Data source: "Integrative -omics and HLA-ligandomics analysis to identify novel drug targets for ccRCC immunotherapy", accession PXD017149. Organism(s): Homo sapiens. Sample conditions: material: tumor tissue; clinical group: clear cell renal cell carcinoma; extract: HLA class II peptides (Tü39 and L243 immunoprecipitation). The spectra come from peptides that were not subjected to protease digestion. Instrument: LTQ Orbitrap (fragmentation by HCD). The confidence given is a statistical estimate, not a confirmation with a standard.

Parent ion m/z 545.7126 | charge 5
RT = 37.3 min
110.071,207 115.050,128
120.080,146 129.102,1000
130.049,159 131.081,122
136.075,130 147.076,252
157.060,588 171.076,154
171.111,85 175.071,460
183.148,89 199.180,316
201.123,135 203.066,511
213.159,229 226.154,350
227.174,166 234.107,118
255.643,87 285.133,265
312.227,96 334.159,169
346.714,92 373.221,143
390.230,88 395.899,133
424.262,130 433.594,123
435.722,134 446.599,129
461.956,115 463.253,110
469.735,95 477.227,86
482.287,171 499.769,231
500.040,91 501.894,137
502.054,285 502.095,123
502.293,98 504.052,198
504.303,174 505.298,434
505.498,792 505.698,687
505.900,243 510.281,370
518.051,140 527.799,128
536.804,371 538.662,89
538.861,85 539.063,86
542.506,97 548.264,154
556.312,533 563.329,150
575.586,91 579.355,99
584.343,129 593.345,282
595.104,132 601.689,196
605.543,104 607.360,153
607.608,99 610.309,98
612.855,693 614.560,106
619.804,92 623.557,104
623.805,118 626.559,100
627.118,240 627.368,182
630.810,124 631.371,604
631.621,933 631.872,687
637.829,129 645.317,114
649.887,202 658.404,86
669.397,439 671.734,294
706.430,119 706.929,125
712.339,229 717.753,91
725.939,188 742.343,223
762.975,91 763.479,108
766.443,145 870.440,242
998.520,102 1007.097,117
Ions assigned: 147.076 y1 +Q, 234.107 y2 +S, 477.227 y4 +KD, 548.264 y5 +A, 742.343 y7 +GH, 870.440 y8 +K, 435.722 y8 2+, 499.769 y9 2+ +K, 556.312 y10 2+ +I, 612.855 y11 2+ +I, 669.397 y12 2+ +I, 446.599 y12 3+, 725.939 y13 2+ +I, 601.689 y16 3+ +HSK, 1007.097 y18 2+ +PL, 671.734 y18 3+, 766.443 y20 3+ +FH, 505.298 y22 5+ +PK, 203.066 b2 +SD, 712.339 b6, 637.829 b11 2+, 463.253 b12 3+ +I, 130.049 y1-NH3, 334.159 y6-H2O 2+, 175.071 a2, 373.221 int. PKF, 510.281 int. PKFH, 563.329 int. PLHSK, 110.071 immonium H, 120.080 immonium F, 505.498 y22 5+ isotope, 505.698 y22 5+ 2nd isotope, 505.900 y22 5+ 3rd isotope
Proposed peptide: SDPKFHPLHSKIIIIKKGHAKDSQ - 0.99
Modified residues: none
Molecular formula: C124H202N36O33
Error: +1.1 ppm
Explained intensity: 42%
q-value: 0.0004
Protein's organism: Homo sapiens
Observed mass: 2723.527 Da